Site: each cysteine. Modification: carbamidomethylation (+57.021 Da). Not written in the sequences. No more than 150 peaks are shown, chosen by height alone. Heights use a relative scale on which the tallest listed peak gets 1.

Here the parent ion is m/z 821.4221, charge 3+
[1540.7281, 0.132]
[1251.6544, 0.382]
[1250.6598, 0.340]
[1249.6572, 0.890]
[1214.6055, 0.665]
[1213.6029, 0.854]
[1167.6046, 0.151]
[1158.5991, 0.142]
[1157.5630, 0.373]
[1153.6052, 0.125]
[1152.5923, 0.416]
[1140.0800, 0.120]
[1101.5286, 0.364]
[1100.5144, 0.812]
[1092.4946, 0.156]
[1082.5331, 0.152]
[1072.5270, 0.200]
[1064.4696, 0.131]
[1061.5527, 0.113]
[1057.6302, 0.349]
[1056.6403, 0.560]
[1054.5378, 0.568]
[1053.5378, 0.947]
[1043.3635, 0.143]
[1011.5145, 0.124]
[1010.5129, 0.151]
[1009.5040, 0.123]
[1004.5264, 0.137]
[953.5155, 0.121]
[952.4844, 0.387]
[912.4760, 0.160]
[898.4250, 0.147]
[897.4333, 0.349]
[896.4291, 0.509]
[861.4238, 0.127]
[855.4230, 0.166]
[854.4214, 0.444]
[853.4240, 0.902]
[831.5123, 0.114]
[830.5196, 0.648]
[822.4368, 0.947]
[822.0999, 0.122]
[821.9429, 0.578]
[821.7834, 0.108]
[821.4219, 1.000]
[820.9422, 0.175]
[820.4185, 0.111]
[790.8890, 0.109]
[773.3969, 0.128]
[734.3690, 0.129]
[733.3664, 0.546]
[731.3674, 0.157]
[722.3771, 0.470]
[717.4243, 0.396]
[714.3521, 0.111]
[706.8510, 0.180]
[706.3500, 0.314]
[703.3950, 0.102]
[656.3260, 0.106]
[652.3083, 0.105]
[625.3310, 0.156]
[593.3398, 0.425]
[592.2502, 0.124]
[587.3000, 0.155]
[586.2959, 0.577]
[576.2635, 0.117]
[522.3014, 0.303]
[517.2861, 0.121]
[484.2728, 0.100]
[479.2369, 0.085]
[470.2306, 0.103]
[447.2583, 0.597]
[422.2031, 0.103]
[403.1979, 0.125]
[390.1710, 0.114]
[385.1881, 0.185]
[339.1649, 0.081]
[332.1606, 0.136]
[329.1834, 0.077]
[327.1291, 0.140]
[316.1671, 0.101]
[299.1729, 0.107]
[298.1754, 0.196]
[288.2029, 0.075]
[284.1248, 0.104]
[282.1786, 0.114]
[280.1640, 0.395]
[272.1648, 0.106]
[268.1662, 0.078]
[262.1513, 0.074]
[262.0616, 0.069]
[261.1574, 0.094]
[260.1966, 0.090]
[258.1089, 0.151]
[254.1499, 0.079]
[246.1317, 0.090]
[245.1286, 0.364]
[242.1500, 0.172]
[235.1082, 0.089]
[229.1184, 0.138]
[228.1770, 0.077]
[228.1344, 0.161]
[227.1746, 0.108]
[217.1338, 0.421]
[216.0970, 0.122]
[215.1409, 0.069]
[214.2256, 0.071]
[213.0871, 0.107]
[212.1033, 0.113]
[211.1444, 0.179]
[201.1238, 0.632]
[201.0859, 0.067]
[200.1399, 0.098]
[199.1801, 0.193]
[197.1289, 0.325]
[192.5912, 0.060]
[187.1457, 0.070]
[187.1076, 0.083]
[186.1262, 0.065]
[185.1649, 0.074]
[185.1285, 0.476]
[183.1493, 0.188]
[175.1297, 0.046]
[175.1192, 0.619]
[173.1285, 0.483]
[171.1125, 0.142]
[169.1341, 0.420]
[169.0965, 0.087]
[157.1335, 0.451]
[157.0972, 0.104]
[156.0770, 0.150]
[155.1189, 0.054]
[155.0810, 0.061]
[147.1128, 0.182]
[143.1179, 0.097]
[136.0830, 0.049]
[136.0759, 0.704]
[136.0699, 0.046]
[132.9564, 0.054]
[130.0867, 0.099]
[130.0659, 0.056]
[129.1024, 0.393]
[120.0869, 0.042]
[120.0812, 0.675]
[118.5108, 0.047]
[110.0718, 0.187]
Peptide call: AIMVFEHTGNIPVTVMEASIFR (prob. 99%)
Modified residues: none; Chemical formula: C111H176N28O31S2; Calculated mass: 2461.2498 Da; Error: -2.2 ppm; Bonds covered: 12 of 21; Precursor neutral mass: 2461.244 Da
Ions assigned:
m/z 110.0718: imm. H
m/z 120.0812: imm. F
m/z 157.1335: a2
m/z 175.1192: y1
m/z 185.1285: b2
m/z 280.1640: PVT-H2O internal
m/z 298.1754: PVT internal
m/z 316.1671: b3
m/z 332.1606: TVM internal
m/z 522.3014: y4
m/z 593.3398: y5
m/z 625.3310: y11(2+)
m/z 722.3771: y6
m/z 821.4219: precursor(3+)
m/z 853.4240: y7
m/z 854.4214: y7+i
m/z 855.4230: y7+2i
m/z 952.4844: y8
m/z 1053.5378: y9
m/z 1054.5378: y9+i
m/z 1072.5270: a10
m/z 1100.5144: b10
m/z 1152.5923: y10
m/z 1153.6052: y10+i
m/z 1213.6029: b11
m/z 1214.6055: b11+i
m/z 1249.6572: y11
m/z 1250.6598: y11+i
m/z 1251.6544: y11+2i

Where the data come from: Species: Homo sapiens. The digest was prepared with trypsin. These are HCD spectra.